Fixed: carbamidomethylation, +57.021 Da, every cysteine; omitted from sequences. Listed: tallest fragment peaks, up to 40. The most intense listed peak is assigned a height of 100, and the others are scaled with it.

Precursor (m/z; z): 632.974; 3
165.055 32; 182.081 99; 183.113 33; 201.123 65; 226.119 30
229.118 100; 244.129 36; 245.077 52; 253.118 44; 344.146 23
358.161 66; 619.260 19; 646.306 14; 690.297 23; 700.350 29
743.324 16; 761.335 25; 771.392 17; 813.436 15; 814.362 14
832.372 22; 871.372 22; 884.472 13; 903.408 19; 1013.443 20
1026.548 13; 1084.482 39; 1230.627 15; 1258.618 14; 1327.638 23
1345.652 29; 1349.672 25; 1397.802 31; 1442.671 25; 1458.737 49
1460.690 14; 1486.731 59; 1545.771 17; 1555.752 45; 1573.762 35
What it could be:
- LDEVDKIAAAHEGHSAAY (confidence 99%)
PTMs: none | Molecular formula: C82H125N23O29 | Share of listed intensity explained: 68% | From protein: ATP-dependent Clp protease ATP-binding subunit clpX-like, mitochondrial (CELE_D2030.2, P90788) | Protein's organism: Caenorhabditis elegans | Order not shown by the fragments: L1-D2, V4-K6, H11-G13
Identified fragments:
182.081: y1
201.123: a2
229.118: b2
244.129: internal DK
245.077: internal DE
253.118: y2
344.146: internal DEV
358.161: b3
700.350: b6
813.436: b7
871.372: y8
884.472: b8
1013.443: y10
1026.548: b10
1084.482: y11
1349.672: b13
1458.737: a14
1486.731: b14
1545.771: a15
1555.752: b15-H2O
1573.762: b15

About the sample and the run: The biological material was derived from Caenorhabditis elegans. Sample conditions: strain: syp-4::ha(ie29); gfp::cosa-1(meIs8); genotype: HA-tagged SYP-4, GFP-tagged COSA-1; material: meiotic nuclei from germline; time: young adult (48 hours after L1); medium: peptone-enriched nematode growth medium with E. coli OP50; treatment: bait: anti-HA antibody (SYP-4::HA); extract: anti-HA immunoprecipitation, in-gel digestion. The sample was digested using chymotrypsin.